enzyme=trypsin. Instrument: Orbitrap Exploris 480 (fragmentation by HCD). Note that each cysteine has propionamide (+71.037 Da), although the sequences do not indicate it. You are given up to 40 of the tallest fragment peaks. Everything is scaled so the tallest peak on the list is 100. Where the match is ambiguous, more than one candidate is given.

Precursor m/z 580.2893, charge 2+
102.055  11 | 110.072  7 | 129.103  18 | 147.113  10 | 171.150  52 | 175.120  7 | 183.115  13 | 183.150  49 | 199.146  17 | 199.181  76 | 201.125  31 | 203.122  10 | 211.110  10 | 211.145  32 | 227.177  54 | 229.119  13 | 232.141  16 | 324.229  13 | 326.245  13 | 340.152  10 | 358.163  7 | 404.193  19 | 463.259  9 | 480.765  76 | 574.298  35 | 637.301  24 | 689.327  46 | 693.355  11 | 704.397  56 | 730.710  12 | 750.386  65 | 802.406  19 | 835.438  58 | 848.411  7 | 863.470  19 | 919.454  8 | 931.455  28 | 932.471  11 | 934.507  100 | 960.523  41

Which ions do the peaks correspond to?
102.055 is a1+; 175.120 is y1+; 201.125 is a2+; 211.110 is b2-H2O+; 229.119 is b2+; 232.141 is y2+; 340.152 is b3-H2O+; 358.163 is b3+; 404.193 is y4+; 574.298 is y6+; 689.327 is y7+; 802.406 is y8+; 931.455 is y9+

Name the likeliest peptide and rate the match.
{"EVEIDGIGDGR": "secure, 99%"}
Likely co-fragmented peptide: IIVMGSTQAIK, 2+, precursor 580.84. Ions: 147.113 is y1+; 227.177 is b2+; 326.245 is b3+; 704.397 is y7+; 835.438 is y8+; 934.507 is y9+